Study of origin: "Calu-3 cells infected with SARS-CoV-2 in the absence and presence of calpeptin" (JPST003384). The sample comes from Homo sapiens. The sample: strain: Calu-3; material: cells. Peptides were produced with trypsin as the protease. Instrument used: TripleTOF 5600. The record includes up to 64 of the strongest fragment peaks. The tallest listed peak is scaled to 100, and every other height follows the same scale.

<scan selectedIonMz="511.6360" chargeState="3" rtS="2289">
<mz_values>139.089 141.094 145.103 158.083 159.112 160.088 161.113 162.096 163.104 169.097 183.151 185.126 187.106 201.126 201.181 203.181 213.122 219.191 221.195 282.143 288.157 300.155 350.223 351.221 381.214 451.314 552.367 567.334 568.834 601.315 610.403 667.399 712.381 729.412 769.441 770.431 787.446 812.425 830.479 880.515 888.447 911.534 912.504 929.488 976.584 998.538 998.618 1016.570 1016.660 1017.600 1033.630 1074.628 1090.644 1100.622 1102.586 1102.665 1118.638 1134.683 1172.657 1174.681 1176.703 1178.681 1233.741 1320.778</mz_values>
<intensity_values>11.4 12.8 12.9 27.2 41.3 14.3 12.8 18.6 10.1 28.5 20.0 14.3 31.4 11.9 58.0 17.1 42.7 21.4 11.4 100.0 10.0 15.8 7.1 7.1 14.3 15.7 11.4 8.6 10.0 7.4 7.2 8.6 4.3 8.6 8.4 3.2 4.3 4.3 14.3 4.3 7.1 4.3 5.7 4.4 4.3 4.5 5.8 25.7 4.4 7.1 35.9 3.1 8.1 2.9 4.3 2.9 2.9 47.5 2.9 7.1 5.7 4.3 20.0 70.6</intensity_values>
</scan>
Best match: [+42.0106]-AVSVTPIRDTK[+304.2054] - almost certain, 99%
Chemical formula: C60[13C]7H117N18[15N]O21 | Theoretical neutral mass: 1531.8877 Da | Precursor error: -1.0 ppm | Matched intensity: 52% | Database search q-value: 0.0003 | Protein match: Muscleblind-like protein 1 (MBNL1, Q9NR56) | Position in protein: 2-12 | Protein's organism: Homo sapiens | Residues the ladder does not order: A1-V2, P6-R8
Peak assignments: 159.112 is int VS-28, 169.097 is int VS-18, 185.126 is a2, 187.106 is int VS, 213.122 is b2, 282.143 is b3-18, 288.157 is int SVT, 300.155 is b3, 381.214 is b4-18, 451.314 is y1, 552.367 is y2, 667.399 is y3, 1033.630 is y6, 1134.683 is y7, 1233.741 is y8, 1320.778 is y9